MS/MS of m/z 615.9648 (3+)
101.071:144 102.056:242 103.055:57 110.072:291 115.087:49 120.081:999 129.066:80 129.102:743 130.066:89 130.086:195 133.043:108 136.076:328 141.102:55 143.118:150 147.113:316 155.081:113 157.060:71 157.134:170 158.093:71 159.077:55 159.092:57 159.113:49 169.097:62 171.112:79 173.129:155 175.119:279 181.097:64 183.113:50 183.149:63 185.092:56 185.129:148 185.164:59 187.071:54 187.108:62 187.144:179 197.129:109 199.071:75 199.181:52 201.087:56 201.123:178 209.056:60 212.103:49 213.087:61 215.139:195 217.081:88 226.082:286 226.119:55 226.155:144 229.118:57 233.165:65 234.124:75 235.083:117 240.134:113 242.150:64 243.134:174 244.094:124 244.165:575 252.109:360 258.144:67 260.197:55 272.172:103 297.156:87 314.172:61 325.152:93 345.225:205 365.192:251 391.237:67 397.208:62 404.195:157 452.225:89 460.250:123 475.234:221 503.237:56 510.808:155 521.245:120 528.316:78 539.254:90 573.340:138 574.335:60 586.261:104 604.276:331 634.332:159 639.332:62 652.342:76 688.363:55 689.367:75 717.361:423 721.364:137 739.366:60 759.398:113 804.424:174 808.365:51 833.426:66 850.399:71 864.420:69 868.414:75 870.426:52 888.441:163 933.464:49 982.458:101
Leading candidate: NHISSLSENFLEAC[Carbamidomethyl]PK
Conf.: 0.99
Alternative assignments: nothing close
PTMs: carbamidomethylation on C14
Mass error: -0.1 ppm
Bond coverage: 14 of 15
Measured neutral mass: 1844.873 Da
Residues the ladder does not order: N1-H2
Fragment annotation: imm E at 102.056; imm H at 110.072; imm F at 120.081; y1-18 at 129.102; y1-17 at 130.086; imm C(cam) at 133.043; y1 at 147.113; y2-18 at 226.155; b2-17 at 235.083; y2 at 244.165; b2 at 252.109; LEA internal at 314.172; b3 at 365.192; y3 at 404.195; b4 at 452.225; y4 at 475.234; b5-18 at 521.245; b5 at 539.254; y5-18 at 586.261; y5 at 604.276; b6-18 at 634.332; b6 at 652.342; y6 at 717.361; b7-18 at 721.364; b7 at 739.366; b15^2 at 850.399; y7 at 864.420; b8 at 868.414; b9 at 982.458

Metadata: The biological material was derived from Homo sapiens. The sample was digested using trypsin. Fragmentation method: HCD.